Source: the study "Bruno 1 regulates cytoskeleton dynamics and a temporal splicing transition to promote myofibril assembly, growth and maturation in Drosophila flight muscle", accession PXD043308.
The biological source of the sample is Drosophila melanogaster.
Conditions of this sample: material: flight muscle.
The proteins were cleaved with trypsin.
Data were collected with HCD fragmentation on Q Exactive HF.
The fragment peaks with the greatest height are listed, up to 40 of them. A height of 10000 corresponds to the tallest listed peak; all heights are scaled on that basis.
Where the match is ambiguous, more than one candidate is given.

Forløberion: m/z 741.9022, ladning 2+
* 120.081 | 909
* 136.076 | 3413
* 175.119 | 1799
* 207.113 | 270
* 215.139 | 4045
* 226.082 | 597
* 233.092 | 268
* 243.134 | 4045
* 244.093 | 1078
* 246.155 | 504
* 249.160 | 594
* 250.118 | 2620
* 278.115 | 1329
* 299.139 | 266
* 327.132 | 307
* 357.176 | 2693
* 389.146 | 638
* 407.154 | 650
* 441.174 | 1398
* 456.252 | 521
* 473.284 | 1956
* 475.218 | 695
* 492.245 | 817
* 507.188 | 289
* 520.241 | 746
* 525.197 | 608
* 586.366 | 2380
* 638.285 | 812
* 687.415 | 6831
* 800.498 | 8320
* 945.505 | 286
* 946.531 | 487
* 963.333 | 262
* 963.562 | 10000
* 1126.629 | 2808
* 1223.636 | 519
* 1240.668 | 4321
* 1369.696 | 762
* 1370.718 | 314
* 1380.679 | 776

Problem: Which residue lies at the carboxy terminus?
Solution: That is arginine (R).

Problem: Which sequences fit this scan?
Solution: IENYYLTLNLAR (very strong)

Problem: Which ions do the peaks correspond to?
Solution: 136.076 -> Y immonium, 175.119 -> y1, 215.139 -> a2, 226.082 -> int. EN-H2O, 243.134 -> b2, 244.093 -> int. EN, 246.155 -> y2, 250.118 -> int. NY-CO, 278.115 -> int. NY, 299.139 -> int. YY-CO, 327.132 -> int. YY, 357.176 -> b3, 389.146 -> int. ENY-H2O, 407.154 -> int. ENY, 441.174 -> int. NYY, 456.252 -> y4-NH3, 473.284 -> y4, 492.245 -> a4, 520.241 -> b4, 586.366 -> y5, 687.415 -> y6, 800.498 -> y7, 946.531 -> y8-NH3, 963.562 -> y8, 1126.629 -> y9, 1223.636 -> y10-NH3, 1240.668 -> y10, 1369.696 -> y11

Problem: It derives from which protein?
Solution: Protein Obscurin (Obsc, A8DYP0), residues 1749 to 1760.

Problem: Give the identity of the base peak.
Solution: The peak at m/z 963.562 is y8: the last 8 residues (YLTLNLAR), charge 1+.